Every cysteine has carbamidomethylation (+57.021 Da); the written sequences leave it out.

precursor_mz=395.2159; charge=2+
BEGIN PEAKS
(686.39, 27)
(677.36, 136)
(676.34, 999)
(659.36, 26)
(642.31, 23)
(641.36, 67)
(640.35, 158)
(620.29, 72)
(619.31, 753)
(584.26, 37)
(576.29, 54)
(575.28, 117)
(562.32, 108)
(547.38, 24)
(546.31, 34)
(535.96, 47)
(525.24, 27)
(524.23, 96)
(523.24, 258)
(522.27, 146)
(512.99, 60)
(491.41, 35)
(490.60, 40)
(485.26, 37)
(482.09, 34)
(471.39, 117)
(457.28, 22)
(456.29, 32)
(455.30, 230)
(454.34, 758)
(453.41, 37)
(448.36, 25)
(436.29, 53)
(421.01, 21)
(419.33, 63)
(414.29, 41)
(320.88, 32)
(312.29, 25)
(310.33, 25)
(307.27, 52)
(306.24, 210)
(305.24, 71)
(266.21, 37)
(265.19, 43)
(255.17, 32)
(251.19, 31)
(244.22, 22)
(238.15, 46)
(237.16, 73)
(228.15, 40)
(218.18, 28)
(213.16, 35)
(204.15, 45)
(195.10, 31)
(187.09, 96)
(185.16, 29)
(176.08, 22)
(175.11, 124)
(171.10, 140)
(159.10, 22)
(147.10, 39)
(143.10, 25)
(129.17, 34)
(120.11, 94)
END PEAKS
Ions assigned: y1 147.10; y2 218.18; y3 305.24; y5 562.32; y6 619.31; y7 676.34; b2 171.10; b3 228.15; b4 414.29; b5 485.26; a2 143.10; immonium W 159.10; y6 13C 620.29; y7 13C 677.36
Peptide matches:
1) LGGWASAK, 99%
Modifications: none
Chemical formula: C36H56N10O10
Error: -1.1 ppm
Explained intensity: 40%
Cleavages seen: 7 of 7
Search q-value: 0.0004
Stretches of unproven order: none

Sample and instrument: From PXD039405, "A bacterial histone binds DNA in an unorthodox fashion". Recorded for this sample: organism: Bdellovibrio bacteriovorus; material: cells; extract: sucrose gradient top fraction (soluble cytosolic proteins); method: LTQ Orbitrap Velos, CID, 120 min stepped gradient. Digestion protease: trypsin. Tandem mass spectra were obtained by CID. Fragments were measured at unit resolution, so match them within 0.5 m/z.